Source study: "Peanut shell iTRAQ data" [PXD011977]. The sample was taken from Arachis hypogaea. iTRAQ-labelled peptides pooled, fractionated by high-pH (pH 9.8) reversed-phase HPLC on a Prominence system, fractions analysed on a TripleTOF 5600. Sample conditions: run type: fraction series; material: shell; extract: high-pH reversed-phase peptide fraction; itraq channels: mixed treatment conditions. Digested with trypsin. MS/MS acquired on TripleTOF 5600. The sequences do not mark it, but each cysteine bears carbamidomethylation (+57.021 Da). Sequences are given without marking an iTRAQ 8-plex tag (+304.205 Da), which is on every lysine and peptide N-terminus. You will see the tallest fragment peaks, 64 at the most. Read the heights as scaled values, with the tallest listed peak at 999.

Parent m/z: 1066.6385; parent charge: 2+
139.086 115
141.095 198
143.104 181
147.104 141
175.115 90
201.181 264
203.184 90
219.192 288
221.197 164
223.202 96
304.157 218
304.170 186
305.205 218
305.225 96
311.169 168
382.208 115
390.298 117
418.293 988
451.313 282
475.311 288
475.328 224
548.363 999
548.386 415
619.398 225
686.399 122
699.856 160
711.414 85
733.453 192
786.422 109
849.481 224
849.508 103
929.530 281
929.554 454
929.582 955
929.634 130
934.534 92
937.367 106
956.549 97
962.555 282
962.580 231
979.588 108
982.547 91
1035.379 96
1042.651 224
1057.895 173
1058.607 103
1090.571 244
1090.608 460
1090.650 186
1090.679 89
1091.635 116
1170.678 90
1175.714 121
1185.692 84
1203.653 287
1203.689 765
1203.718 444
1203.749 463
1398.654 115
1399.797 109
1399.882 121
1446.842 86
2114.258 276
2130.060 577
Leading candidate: LGPNYLQIPVNAPK [medium, 80%]; LGPNYLQLPVNAPK [very low, 15%]
Observed mass: 2131.262 Da
Assigned peaks, assuming the first:
- int. PVN, 311.169
- int. PVNA, 382.208
- a1, 390.298
- b1, 418.293
- y1, 451.313
- b2, 475.311
- y2, 548.363
- y3, 619.398
- b4, 686.399
- y4, 733.453
- b5, 849.481
- y6, 929.582
- b6, 962.555
- y7, 1042.651
- b7, 1090.608
- b8-H2O, 1185.692
- b8, 1203.718
- b10, 1399.797
- y10, 1446.842